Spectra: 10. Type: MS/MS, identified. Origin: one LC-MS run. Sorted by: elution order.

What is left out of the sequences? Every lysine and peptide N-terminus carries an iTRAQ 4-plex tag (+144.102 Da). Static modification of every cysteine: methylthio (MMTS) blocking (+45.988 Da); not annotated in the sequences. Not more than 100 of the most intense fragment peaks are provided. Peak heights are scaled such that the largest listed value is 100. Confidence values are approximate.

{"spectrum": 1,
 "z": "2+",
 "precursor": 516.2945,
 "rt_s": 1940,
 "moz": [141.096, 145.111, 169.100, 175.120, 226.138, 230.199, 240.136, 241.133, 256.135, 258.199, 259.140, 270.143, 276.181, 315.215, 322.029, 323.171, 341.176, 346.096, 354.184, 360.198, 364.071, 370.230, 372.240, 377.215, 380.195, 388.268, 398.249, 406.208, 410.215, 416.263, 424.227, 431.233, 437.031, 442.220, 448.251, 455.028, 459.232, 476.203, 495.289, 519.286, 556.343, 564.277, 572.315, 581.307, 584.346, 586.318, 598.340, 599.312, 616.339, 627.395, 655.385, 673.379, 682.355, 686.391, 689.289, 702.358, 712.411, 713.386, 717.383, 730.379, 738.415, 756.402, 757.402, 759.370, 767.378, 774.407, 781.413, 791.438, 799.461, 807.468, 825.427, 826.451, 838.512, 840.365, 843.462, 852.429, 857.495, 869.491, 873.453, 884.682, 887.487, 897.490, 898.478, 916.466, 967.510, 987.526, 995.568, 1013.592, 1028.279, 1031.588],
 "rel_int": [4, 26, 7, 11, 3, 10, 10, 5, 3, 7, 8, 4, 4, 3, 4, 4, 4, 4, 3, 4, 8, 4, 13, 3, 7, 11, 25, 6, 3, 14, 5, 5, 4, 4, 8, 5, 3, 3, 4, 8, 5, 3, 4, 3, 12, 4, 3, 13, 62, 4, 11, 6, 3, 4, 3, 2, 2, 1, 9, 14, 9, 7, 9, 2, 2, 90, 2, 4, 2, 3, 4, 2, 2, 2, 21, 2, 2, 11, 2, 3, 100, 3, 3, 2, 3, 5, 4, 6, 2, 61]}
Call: IGTPAATTR, near certain
Fragment matches: 774.407 -> y8, 616.339 -> y6, 1031.588 -> precursor, 145.111 -> tag ion, 398.249 -> b3-H2O, 416.263 -> b3, 599.312 -> y6-NH3, 584.346 -> b5, 388.268 -> a3, 655.385 -> b6, 175.120 -> y1, 230.199 -> a1, 738.415 -> b7-H2O, 717.383 -> y7, 448.251 -> y4, 519.286 -> y5, 259.140 -> y2-NH3, 756.402 -> y8-H2O, 431.233 -> y4-NH3, 627.395 -> a6, 270.143 -> int(TPA), 315.215 -> b2, 377.215 -> y3, 598.340 -> y6-H2O, 857.495 -> b8

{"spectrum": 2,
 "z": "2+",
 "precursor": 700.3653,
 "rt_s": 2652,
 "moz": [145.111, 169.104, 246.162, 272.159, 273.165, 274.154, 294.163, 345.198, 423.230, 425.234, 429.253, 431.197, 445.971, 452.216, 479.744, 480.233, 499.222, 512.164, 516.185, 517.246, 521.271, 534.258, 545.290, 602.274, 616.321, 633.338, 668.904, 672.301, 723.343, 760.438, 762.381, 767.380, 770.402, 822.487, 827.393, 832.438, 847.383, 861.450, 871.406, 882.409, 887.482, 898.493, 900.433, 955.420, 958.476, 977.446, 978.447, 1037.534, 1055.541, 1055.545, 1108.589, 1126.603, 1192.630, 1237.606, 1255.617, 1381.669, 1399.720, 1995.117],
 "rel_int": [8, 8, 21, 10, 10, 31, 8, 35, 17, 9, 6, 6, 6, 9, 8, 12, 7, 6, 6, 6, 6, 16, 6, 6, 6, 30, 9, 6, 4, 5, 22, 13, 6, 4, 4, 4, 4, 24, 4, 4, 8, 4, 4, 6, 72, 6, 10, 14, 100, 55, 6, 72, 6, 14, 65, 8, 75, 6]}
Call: EAPPVEVSSAGGR, near certain
Fragment matches: 958.476 -> y10, 1126.603 -> y12, 1055.545 -> y11, 345.198 -> b2, 274.154 -> b1, 633.338 -> y7, 861.450 -> y9, 762.381 -> y8, 246.162 -> a1, 534.258 -> y6, 1037.534 -> y11-H2O, 479.744 -> y10++, 145.111 -> tag ion, 517.246 -> y6-NH3, 616.321 -> y7-NH3, 1108.589 -> y12-H2O

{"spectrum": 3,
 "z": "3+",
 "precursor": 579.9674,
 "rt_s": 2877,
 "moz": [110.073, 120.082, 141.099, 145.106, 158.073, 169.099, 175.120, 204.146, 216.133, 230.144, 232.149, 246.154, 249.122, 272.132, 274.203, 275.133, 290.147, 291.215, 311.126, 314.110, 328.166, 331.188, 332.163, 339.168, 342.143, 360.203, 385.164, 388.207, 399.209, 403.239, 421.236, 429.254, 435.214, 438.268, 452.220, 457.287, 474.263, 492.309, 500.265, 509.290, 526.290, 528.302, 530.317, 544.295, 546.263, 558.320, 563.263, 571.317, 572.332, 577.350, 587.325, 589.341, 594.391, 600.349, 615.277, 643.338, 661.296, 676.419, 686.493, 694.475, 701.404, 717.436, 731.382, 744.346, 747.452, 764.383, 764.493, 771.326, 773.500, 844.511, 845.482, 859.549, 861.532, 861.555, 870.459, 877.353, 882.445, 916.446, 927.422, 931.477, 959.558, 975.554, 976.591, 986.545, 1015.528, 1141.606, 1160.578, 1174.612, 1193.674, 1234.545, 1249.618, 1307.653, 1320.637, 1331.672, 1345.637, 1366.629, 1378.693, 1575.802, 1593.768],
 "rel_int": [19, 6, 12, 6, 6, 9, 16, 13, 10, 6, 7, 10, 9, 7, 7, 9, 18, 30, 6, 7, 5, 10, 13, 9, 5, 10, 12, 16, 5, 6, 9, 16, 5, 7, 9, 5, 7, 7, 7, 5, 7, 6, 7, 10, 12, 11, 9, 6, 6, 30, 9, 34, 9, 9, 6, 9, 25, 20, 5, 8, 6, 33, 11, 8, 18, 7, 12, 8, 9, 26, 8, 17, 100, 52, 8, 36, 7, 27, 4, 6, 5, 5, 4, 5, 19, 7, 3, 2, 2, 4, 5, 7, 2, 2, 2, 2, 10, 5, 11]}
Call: SQADDTDPAVFRK, near certain
Fragment matches: 861.532 -> y6, 877.353 -> b7, 577.350 -> y3-NH3, 291.215 -> y1, 844.511 -> y6-NH3, 661.296 -> b5, 676.419 -> y4-NH3, 747.452 -> y5-NH3, 204.146 -> a1, 546.263 -> b4, 764.493 -> y5, 1378.693 -> y11, 360.203 -> b2, 594.391 -> y3, 1307.653 -> y10, 530.317 -> y8-H2O++, 120.082 -> imm F, 403.239 -> a3, 959.558 -> y7-NH3, 1174.612 -> y9-H2O

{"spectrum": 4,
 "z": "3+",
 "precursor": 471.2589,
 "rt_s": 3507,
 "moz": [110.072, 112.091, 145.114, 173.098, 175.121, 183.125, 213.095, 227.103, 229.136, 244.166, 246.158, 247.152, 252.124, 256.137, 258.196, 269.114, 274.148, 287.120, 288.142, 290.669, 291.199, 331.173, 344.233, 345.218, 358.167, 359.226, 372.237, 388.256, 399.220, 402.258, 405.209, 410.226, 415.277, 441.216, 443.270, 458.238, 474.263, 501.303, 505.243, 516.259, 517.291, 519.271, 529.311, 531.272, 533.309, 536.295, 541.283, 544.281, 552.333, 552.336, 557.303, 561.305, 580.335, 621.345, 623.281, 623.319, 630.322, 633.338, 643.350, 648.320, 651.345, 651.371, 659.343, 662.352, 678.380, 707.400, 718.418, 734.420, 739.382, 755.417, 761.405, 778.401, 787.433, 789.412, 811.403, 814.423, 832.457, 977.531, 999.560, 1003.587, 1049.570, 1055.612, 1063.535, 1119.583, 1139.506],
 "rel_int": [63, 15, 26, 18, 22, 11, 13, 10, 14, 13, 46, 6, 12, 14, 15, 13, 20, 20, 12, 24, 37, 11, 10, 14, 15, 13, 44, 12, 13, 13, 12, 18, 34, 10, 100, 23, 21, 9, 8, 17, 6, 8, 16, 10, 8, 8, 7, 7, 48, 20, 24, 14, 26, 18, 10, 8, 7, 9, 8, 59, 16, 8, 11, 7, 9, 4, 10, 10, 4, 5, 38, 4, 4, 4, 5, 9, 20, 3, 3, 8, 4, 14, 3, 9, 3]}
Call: LNAHAISSVAER, near certain
Fragment matches: 443.270 -> b3, 110.072 -> imm H, 648.320 -> y6, 372.237 -> b2, 761.405 -> y7, 415.277 -> a3, 580.335 -> b4, 290.669 -> b4++, 175.121 -> y1, 474.263 -> y4, 552.336 -> a4, 832.457 -> y8, 258.196 -> b1, 358.167 -> y3-NH3, 561.305 -> y5, 651.371 -> b5, 544.281 -> y5-NH3, 630.322 -> y6-H2O

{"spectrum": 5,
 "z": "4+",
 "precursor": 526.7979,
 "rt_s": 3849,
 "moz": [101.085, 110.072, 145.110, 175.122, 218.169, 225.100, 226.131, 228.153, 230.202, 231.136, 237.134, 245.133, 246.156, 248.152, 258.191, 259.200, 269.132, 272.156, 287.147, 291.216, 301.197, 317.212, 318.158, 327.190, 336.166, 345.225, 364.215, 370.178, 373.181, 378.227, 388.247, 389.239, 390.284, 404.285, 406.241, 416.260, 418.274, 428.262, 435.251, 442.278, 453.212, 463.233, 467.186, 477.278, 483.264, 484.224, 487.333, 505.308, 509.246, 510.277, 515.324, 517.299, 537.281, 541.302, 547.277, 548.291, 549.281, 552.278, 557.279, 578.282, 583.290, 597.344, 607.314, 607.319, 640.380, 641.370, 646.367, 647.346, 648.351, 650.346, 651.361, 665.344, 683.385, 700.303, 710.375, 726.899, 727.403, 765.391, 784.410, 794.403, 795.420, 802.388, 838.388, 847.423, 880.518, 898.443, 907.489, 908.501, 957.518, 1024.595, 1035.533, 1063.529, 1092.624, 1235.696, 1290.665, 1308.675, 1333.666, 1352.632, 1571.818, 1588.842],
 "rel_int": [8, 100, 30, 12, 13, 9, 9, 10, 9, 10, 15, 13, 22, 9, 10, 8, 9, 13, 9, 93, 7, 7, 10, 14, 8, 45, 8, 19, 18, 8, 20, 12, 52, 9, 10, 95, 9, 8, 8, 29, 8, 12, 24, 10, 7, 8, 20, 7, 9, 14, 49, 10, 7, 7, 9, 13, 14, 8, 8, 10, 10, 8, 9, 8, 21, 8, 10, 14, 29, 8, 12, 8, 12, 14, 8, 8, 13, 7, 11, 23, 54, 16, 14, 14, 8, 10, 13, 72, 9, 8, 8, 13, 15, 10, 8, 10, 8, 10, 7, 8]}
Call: TVAVHSEPDRDLLHVK, near certain
Fragment matches: 110.072 -> imm H, 416.260 -> b3, 291.216 -> y1, 795.420 -> y12++, 390.284 -> y2, 515.324 -> b4, 345.225 -> b2, 145.110 -> tag ion, 246.156 -> b1, 487.333 -> a4, 907.489 -> b15++, 727.403 -> y11++ M+1, 683.385 -> y10++, 1333.666 -> b11-H2O, 453.212 -> int(VHSE), 726.899 -> y11++, 483.264 -> b8++, 1571.818 -> y12-H2O

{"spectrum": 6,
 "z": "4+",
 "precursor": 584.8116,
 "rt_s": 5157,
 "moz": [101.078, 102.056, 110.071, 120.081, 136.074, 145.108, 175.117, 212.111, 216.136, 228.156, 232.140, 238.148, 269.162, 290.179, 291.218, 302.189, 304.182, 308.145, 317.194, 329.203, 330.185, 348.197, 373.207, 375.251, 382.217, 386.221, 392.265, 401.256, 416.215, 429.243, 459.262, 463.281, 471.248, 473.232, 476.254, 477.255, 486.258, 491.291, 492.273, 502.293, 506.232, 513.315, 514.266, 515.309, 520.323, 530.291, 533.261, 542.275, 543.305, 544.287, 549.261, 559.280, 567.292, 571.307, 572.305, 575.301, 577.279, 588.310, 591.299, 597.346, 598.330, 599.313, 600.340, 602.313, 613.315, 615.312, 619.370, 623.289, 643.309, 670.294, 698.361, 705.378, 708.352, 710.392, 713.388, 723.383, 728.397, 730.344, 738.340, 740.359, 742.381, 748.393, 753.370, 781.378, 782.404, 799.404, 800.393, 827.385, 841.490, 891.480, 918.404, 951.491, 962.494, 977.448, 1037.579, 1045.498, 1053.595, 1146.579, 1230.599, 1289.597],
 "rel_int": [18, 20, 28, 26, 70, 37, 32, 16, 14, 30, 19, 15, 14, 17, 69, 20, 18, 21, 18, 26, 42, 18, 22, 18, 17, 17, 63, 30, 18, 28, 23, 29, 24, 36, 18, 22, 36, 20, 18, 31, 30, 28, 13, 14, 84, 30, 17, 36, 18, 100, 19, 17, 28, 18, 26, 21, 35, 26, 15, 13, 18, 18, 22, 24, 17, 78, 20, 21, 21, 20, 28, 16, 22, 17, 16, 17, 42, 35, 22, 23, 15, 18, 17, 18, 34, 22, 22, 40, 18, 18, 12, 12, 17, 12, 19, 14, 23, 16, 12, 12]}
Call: GQVDALYPDRDTLEVGATK, very likely
Fragment matches: 544.287 -> b4, 520.323 -> y4, 615.312 -> b5, 136.074 -> imm Y, 291.218 -> y1, 392.265 -> y2, 330.185 -> b2, 728.397 -> b6, 145.108 -> tag ion, 530.291 -> y9-H2O++, 401.256 -> a3, 302.189 -> a2, 102.056 -> imm E, 891.480 -> b7, 598.330 -> y15+++, 723.383 -> y12++, 710.392 -> b6-H2O

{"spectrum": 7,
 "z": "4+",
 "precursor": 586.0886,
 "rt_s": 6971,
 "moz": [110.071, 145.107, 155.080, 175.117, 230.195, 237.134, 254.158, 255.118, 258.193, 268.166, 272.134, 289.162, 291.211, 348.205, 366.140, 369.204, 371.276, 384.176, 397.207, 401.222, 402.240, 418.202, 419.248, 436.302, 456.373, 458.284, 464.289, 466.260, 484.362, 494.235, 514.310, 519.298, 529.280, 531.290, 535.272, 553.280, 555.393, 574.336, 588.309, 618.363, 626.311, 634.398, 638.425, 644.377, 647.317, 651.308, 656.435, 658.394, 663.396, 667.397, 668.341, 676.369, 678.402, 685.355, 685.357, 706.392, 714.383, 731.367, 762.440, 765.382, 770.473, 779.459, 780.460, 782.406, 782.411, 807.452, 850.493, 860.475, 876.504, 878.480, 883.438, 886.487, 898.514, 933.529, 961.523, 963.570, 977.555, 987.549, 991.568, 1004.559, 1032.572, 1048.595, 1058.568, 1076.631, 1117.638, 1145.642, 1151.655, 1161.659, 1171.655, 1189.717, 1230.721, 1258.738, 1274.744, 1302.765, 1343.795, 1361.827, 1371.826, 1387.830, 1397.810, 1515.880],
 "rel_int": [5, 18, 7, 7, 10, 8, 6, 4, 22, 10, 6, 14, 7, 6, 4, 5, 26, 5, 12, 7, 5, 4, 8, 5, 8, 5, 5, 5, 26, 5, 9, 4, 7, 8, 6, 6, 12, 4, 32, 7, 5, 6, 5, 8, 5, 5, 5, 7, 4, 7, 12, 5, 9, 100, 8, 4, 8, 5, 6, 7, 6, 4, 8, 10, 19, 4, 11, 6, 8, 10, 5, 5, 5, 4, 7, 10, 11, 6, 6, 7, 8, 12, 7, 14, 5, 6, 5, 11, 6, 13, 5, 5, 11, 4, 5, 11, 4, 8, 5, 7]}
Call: LLLATGGQPRPLPTPPGLENR, near certain
Fragment matches: 588.309 -> y5, 371.276 -> b2, 484.362 -> b3, 258.193 -> b1, 782.411 -> y7, 145.107 -> tag ion, 289.162 -> y2, 555.393 -> b4, 397.207 -> int(PGLE), 668.341 -> y6-NH3, 1361.827 -> b12, 268.166 -> int(PGL), 230.195 -> a1, 456.373 -> a3, 685.357 -> y6, 531.290 -> y4, 780.460 -> b14++, 765.382 -> y7-NH3, 175.117 -> y1, 272.134 -> y2-NH3, 770.473 -> b7, 1230.721 -> b11-H2O, 656.435 -> b5, 1343.795 -> b12-H2O, 638.425 -> b5-H2O, 418.202 -> y3

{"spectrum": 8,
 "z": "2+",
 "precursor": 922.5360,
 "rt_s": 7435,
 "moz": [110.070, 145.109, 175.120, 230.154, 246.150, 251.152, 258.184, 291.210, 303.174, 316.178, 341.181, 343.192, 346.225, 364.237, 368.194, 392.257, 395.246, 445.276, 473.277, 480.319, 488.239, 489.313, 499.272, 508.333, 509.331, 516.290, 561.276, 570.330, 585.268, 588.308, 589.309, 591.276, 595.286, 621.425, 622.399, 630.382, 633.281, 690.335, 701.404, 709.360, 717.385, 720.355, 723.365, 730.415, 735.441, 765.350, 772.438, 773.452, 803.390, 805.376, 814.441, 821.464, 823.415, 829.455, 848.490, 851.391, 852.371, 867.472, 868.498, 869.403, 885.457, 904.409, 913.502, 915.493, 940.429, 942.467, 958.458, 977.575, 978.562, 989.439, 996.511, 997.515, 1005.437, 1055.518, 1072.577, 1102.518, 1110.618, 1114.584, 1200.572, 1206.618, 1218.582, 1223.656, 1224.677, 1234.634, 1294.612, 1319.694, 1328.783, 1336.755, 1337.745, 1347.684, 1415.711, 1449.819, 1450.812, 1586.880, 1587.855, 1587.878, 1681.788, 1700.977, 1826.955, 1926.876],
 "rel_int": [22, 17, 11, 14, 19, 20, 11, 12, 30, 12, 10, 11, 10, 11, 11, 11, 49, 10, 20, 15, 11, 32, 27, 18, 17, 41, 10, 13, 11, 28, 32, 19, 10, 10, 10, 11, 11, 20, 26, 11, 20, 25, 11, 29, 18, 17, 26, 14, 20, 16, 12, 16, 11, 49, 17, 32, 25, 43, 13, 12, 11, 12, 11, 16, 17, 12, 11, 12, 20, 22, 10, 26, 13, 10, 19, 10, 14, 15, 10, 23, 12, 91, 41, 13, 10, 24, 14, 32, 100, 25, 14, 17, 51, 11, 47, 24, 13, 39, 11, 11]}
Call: IHIINLEHTLPMLR, near certain
Fragment matches: 1223.656 -> y10, 395.246 -> b2, 867.472 -> y7, 516.290 -> y4, 1336.755 -> y11, 730.415 -> y6, 499.272 -> y4-NH3, 1319.694 -> y11-NH3, 1206.618 -> y10-NH3, 110.070 -> imm H, 508.333 -> b3, 1449.819 -> y12, 145.109 -> tag ion, 1328.783 -> b10, 977.575 -> b7, 1586.880 -> y13, 175.120 -> y1, 621.425 -> b4, 996.511 -> y8

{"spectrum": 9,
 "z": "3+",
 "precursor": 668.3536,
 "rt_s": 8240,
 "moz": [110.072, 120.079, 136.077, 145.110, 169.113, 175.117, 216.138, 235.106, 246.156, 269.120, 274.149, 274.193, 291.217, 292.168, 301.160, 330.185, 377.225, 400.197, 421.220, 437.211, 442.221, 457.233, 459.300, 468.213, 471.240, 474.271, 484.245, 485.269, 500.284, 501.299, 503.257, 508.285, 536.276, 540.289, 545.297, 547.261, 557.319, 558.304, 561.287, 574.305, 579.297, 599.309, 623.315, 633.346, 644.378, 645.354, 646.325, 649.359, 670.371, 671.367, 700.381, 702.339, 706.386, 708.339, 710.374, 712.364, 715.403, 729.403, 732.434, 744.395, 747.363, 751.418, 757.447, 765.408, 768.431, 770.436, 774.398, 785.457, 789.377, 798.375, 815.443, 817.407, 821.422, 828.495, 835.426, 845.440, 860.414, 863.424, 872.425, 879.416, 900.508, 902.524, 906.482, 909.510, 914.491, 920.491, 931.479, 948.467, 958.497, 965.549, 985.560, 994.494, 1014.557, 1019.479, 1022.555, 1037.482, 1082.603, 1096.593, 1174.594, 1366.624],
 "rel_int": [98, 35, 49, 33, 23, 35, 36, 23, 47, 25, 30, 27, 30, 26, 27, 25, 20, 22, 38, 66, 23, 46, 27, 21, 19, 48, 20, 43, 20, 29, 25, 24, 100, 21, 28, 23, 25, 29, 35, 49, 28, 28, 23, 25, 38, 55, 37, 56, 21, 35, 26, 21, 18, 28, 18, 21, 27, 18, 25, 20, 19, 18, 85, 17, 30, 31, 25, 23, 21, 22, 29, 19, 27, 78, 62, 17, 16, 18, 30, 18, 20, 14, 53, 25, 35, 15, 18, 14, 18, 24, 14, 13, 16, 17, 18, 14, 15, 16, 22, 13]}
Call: EYVIGEAMHALGIPTTR isolated at M+1, very likely
Fragment matches: 536.276 -> b3, 110.072 -> imm H, 757.447 -> y7, 828.495 -> y8, 437.211 -> b2, 835.426 -> b6, 649.359 -> b4, 906.482 -> b7, 136.077 -> imm Y, 474.271 -> y4, 246.156 -> a1, 457.233 -> y4-NH3, 644.378 -> y6, 914.491 -> b16++, 175.117 -> y1, 145.110 -> tag ion, 274.149 -> b1, 508.285 -> a3, 965.549 -> y9, 623.315 -> b10++, 540.289 -> y10-NH3++, 817.407 -> b6-H2O, 706.386 -> b5, 1019.479 -> b8-H2O, 1096.593 -> y10

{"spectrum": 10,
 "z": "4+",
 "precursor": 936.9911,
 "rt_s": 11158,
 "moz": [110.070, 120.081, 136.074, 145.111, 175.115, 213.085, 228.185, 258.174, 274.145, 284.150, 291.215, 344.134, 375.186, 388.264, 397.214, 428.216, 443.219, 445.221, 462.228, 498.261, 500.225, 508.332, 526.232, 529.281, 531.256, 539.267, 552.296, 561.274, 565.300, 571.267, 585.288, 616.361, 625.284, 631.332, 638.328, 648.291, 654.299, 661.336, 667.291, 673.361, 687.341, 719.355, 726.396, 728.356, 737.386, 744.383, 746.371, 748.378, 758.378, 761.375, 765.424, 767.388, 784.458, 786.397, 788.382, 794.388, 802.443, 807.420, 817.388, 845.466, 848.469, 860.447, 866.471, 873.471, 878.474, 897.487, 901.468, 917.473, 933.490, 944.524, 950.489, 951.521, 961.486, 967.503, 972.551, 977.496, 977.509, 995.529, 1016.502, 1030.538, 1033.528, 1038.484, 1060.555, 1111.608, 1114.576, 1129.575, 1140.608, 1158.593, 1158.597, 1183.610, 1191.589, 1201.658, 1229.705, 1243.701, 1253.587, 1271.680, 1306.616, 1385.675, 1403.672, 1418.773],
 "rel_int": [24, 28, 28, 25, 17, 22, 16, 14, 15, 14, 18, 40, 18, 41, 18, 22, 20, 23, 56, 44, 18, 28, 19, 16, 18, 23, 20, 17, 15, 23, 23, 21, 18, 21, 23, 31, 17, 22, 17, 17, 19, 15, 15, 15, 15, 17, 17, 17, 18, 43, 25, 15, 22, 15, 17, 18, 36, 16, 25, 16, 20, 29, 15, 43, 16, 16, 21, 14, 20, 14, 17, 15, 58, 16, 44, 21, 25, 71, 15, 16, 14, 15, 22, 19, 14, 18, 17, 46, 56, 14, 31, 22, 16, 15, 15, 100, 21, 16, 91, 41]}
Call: IIHGAETEYLFVNGGILEIQPDMVTVLADSAER, near certain
Fragment matches: 1271.680 -> b10, 1403.672 -> y13, 995.529 -> b8, 961.486 -> y9, 462.228 -> y4, 1158.593 -> b9, 498.261 -> b8++, 761.375 -> y7, 648.291 -> y6, 1191.589 -> y11, 860.447 -> y8, 136.074 -> imm Y, 508.332 -> b3, 120.081 -> imm F, 977.509 -> b8-H2O, 765.424 -> b6, 110.070 -> imm H, 1060.555 -> y10, 1306.616 -> y12, 848.469 -> b7-H2O, 175.115 -> y1, 807.420 -> b13-H2O++, 1385.675 -> y13-H2O, 866.471 -> b7, 1114.576 -> y21++

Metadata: The sample was prepared from Acidithiobacillus ferrooxidans ATCC 53993. Protease used: trypsin. The peptides were measured on TripleTOF 5600.